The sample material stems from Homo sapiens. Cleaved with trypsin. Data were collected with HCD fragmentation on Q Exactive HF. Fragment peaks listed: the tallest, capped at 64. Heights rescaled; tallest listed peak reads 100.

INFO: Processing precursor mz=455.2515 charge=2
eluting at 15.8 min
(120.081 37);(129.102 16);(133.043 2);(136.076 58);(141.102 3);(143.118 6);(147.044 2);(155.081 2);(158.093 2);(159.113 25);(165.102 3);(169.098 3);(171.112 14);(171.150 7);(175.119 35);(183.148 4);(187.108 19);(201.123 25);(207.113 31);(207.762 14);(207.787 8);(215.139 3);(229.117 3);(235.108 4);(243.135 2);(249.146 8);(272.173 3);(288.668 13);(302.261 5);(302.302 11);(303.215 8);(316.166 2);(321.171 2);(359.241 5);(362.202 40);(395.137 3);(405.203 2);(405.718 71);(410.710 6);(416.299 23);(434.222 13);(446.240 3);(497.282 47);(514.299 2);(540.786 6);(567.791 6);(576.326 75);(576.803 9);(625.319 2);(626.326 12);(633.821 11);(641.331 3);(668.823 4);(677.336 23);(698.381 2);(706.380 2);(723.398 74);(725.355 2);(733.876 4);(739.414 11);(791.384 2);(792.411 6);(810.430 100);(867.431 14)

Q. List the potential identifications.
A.
1. VSFC[Carbamidomethyl]LKR | 99%

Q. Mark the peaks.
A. immonium F = 120.081, immonium C(cam) = 133.043, y1-NH3 = 158.093, a2 = 159.113, b2-H2O = 169.098, y1 = 175.119, b2 = 187.108, internal-SF-CO = 207.113, internal-SF = 235.108, y4++ = 288.668, y2 = 303.215, b3-H2O = 316.166, y5++ = 362.202, internal-SFC[Carbamidomethyl] = 395.137, y6++ = 405.718, y3 = 416.299, y4 = 576.326, y5 = 723.398, y6 = 810.430

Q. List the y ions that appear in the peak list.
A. y1, y2, y3, y4, y5 and y6.

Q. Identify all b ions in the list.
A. b2.